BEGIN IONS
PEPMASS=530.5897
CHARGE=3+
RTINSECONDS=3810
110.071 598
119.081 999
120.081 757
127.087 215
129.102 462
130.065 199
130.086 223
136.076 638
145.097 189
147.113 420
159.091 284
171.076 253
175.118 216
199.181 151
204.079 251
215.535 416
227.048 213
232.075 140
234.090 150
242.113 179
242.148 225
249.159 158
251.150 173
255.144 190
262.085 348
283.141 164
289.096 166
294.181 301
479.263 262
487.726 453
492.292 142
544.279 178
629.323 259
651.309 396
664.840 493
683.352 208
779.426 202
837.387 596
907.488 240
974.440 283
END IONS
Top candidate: TC[Carbamidomethyl]AGILHWGN[Deamidated]GQFK
Reliability: good
Competing matches: -
PTMs: carbamidomethylation on C2 and deamidation on N10; Chemical formula: C71H104N20O20S; Bonds covered: 8 of 13; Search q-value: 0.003; Observed mass: 1588.747 Da
Marked peaks:
* 110.071 = immonium H
* 120.081 = immonium F
* 129.102 = y1-H2O+
* 130.086 = y1-NH3+
* 147.113 = y1+
* 159.091 = immonium W
* 204.079 = int. C[Carbamidomethyl]A-CO
* 232.075 = int. C[Carbamidomethyl]A
* 234.090 = a2+
* 242.148 = int. AGI
* 251.150 = int. LH
* 262.085 = b2+
* 289.096 = int. C[Carbamidomethyl]AG
* 294.181 = y2+
* 479.263 = y4+
* 487.726 = y8++
* 629.323 = y11++
* 651.309 = y6+
* 664.840 = y12++
* 837.387 = y7+
* 974.440 = y8+

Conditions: Peptides were produced with trypsin as the protease. Instrument: Q Exactive HF-X (fragmentation by HCD).